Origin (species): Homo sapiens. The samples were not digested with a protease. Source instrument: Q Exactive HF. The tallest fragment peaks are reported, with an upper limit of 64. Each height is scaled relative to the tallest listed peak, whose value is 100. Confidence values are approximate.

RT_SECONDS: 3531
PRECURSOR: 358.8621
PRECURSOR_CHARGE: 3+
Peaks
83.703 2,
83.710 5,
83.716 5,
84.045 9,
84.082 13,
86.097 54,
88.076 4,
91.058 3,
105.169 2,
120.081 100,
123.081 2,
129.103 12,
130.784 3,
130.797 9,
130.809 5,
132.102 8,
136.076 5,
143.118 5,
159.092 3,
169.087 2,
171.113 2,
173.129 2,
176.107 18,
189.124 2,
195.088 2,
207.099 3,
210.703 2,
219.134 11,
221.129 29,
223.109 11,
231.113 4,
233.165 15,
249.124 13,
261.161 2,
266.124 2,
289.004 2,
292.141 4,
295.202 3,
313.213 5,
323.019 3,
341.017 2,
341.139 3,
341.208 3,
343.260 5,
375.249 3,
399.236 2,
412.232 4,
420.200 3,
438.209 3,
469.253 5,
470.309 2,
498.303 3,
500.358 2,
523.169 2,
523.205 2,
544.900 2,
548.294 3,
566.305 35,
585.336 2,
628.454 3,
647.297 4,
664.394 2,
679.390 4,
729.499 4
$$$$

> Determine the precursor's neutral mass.
Neutral mass: 1073.564 Da; formula: (m/z − 1.00728) × 3.

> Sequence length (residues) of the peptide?
The peptide has 9 residues.

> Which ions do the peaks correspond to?
412.232 y3 | 469.253 y4 | 566.305 y5 | 679.390 y6 | 249.124 b2 | 129.103 y1-H2O | 231.113 b2-H2O | 221.129 a2 | 195.088 int GH | 233.165 int FL-CO | 261.161 int FL | 266.124 int HQ | 292.141 int PGH | 420.200 int PGHQ | 84.045 immonium Q-NH3 | 84.082 immonium K-NH3 | 86.097 immonium L/I | 120.081 immonium F

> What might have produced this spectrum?
FTFLPGHQK
Probability: 99%
Other candidates: none in contention